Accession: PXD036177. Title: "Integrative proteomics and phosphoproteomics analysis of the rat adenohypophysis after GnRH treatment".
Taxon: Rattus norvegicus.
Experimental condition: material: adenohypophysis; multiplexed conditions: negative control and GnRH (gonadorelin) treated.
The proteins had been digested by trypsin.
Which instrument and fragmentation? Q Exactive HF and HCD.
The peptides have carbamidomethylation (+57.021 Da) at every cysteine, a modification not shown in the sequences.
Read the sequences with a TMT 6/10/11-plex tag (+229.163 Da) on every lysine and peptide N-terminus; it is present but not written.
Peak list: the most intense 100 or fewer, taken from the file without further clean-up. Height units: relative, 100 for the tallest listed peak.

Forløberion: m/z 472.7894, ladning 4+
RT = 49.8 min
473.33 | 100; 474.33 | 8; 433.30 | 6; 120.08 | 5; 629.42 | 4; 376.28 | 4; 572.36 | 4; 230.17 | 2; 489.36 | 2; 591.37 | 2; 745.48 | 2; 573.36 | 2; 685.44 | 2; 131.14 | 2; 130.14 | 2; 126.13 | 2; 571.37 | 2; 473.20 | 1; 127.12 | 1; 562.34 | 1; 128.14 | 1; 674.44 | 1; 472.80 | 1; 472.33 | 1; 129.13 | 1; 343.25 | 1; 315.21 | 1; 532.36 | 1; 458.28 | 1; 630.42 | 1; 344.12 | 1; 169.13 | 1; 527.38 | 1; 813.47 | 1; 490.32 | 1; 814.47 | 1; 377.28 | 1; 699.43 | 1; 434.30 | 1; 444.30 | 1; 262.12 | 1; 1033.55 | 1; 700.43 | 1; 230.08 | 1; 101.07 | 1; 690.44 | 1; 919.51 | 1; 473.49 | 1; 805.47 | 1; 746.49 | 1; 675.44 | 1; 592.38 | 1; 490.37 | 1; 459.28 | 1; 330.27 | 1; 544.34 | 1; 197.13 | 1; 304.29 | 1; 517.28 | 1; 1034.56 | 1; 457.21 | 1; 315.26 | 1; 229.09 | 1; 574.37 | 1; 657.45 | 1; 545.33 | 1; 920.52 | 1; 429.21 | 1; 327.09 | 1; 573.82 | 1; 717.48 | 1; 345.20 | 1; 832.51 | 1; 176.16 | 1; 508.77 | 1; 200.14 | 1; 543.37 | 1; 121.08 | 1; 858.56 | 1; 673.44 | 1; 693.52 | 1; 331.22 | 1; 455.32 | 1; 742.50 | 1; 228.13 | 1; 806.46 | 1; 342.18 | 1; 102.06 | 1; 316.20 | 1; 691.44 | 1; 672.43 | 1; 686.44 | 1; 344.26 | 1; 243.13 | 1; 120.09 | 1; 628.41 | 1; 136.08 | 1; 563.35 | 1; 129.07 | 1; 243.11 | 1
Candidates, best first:
* IFTVDNNLLPVGK (very high, 99%)
Mods: only the fixed ones; Molecular formula: C82[13C]8H148N18[15N]2O23; Calculated mass: 1887.1235 Da; Explained intensity: 25%; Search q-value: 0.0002; Protein match: Complement C3 (C3, P01026); Residues: 149-161; Taxon: Rattus norvegicus; Stretches of unproven order: none
Fragment annotation:
- 376.28: y1
- 433.30: y2
- 532.36: y3
- 629.42: y4
- 315.21: y4++
- 742.50: y5
- 343.25: b1
- 490.32: b2
- 591.37: b3
- 690.44: b4
- 805.47: b5
- 919.51: b6
- 1033.55: b7
- 672.43: b4-H2O
- 315.26: a1
- 169.13: internal PV-CO
- 197.13: internal PV
- 200.14: internal NL-CO
- 228.13: internal NL
- 229.09: internal NN
- 230.08: internal DN
- 342.18: internal NNL
- 344.12: internal DNN
- 457.21: internal DNNL
- 120.08: imm F
- 230.17: intact tag
- 126.13: reporter
- 127.12: reporter
- 128.14: reporter
- 129.13: reporter
- 130.14: reporter
- 131.14: reporter
- 121.08: imm F 13C
- 344.26: b1 13C
- 377.28: y1 13C
- 434.30: y2 13C
- 592.38: b3 13C
- 630.42: y4 13C
- 920.52: b6 13C
- 1034.56: b7 13C